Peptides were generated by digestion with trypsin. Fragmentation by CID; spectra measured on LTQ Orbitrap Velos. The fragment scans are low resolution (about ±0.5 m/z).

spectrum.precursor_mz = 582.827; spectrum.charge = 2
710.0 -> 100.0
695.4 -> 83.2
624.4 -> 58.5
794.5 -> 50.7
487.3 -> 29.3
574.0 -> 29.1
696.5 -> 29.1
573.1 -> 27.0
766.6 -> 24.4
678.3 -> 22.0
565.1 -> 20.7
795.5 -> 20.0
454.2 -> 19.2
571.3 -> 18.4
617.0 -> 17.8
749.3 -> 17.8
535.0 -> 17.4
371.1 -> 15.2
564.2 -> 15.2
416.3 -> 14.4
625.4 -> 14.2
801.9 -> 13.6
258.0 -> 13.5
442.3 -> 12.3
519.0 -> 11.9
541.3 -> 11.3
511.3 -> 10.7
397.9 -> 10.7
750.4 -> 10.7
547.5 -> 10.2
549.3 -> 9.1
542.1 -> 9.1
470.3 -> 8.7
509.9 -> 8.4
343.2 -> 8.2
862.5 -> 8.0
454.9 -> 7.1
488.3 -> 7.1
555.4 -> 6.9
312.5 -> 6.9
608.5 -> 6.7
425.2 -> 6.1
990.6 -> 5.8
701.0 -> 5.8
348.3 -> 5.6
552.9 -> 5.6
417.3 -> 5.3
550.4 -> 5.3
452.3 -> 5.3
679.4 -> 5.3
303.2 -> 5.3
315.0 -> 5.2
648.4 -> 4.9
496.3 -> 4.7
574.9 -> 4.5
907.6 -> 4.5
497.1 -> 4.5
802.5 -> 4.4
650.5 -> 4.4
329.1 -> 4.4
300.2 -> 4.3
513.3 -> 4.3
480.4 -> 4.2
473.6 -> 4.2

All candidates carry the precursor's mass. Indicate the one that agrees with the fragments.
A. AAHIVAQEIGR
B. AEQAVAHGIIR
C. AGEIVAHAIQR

(C)
Matches (b and y ions) = 2 for A, 3 for B and 21 for C.

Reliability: almost certain, 99%
Explained peaks: y6 at 695.4; y5 at 624.4; y7 at 794.5; y4 at 487.3; prec-H2O++ at 574.0; y6 isotope at 696.5; b7 at 678.3; y7 isotope at 795.5; y8++ at 454.2; b8 at 749.3; b4 at 371.1; y3 at 416.3; y5 isotope at 625.4; b3 at 258.0; a5 at 442.3; y9++ at 519.0; b6 at 541.3; y7++ at 397.9; b8 isotope at 750.4; y10++ at 547.5; b5 at 470.3; a4 at 343.2; b9 at 862.5; y4 isotope at 488.3; b10 at 990.6; y6++ at 348.3; y3 isotope at 417.3; b5-H2O at 452.3; b7 isotope at 679.4; y2 at 303.2; y8 at 907.6; a7 at 650.5